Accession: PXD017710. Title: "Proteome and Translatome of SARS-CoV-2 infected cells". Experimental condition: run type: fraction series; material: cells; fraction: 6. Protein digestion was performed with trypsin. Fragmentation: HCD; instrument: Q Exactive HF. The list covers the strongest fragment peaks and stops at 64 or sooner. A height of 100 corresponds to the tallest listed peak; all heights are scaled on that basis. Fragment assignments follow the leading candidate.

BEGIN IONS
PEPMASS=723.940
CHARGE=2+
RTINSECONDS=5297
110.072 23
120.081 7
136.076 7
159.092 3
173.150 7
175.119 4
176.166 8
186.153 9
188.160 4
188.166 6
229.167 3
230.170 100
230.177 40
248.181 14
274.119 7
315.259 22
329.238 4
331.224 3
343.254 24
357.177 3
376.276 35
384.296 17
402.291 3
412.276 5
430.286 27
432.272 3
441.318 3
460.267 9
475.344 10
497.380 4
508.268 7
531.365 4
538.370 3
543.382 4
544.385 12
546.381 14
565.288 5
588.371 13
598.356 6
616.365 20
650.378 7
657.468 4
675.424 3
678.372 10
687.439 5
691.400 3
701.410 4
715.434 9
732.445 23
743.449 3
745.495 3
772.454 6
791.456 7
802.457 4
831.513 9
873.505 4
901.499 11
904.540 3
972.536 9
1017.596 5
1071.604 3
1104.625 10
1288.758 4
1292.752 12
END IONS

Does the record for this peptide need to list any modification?
Affirmative: a TMT 6/10/11-plex tag on the N-terminus and a TMT 6/10/11-plex tag on K9.

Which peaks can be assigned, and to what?
m/z 376.276: y1
m/z 475.344: y2
m/z 546.381: y3
m/z 675.424: y4
m/z 732.445: y5
m/z 831.513: y6
m/z 1017.596: y7
m/z 1104.625: y8
m/z 343.254: b1
m/z 430.286: b2
m/z 616.365: b3
m/z 715.434: b4
m/z 772.454: b5
m/z 901.499: b6
m/z 972.536: b7
m/z 1071.604: b8
m/z 412.276: b2-H2O
m/z 598.356: b3-H2O
m/z 315.259: a1
m/z 402.291: a2
m/z 588.371: a3
m/z 687.439: a4
m/z 873.505: a6
m/z 274.119: int. SW
m/z 357.177: int. VGEA
m/z 159.092: W immonium
m/z 230.170: cleaved tag

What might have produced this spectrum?
[TMT6plex]-ISWVGEAVK[TMT6plex]
Est. probability: 99%
Alternatives: n/a